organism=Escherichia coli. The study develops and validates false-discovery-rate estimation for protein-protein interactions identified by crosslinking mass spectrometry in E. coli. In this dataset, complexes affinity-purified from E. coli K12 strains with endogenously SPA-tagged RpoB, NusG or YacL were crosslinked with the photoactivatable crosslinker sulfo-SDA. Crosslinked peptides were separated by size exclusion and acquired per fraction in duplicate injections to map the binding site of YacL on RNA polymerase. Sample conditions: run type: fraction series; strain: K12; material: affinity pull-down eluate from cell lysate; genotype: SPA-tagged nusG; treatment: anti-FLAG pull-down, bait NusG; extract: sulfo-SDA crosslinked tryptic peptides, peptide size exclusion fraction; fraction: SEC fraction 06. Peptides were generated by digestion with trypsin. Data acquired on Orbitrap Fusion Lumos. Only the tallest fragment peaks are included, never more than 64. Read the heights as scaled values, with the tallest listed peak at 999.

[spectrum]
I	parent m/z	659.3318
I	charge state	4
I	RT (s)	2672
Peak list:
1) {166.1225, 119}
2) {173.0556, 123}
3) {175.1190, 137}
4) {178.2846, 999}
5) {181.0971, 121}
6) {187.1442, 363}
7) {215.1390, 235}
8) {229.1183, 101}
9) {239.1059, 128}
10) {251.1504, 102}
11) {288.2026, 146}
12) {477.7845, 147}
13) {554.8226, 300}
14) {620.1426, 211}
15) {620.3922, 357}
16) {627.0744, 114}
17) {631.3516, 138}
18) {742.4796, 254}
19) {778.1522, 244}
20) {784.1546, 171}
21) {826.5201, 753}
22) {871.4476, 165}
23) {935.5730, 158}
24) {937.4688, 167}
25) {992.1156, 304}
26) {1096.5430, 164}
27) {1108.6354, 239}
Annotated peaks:
* 175.1190 = y1 +R
* 742.4796 = y6
* 477.7845 = y8^2 +PD
* 1108.6354 = y10 +PG
* 554.8226 = y10^2
* 871.4476 = y15^2
* 1096.5430 = y19^2
Proposed peptides:
1. MPTIYGVMTHEEHPGPDVLLLER | highly likely
Formula: C117H184N30O35S2; Source protein: Uncharacterized protein YcbJ (ycbJ, P0AB04); Location: 72-94; Precursor neutral mass: 2633.298 Da